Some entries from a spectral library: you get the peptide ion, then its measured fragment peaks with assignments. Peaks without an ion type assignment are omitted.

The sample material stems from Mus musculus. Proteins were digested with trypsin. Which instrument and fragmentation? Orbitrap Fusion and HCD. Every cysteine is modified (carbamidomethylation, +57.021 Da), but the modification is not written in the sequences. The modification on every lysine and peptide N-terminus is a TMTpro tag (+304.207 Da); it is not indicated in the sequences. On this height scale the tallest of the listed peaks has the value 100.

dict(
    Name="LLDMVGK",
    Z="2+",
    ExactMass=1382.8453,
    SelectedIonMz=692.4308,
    data={104.0531: (9, "M immonium"), 305.2150: (47, "tag ion"), 390.3042: (35, "a1"), 418.2997: (79, "b1"), 451.3215: (67, "y1"), 508.3436: (73, "y2"), 531.3846: (22, "b2"), 607.4116: (33, "y3"), 646.4114: (100, "b3"), 738.4519: (62, "y4"), 749.4578: (12, "a4"), 777.4523: (62, "b4"), 848.5277: (9, "a5"), 853.4791: (31, "y5"), 876.5207: (54, "b5"), 933.5417: (25, "b6"), 966.5635: (41, "y6")}
)
Confidence: high, 99%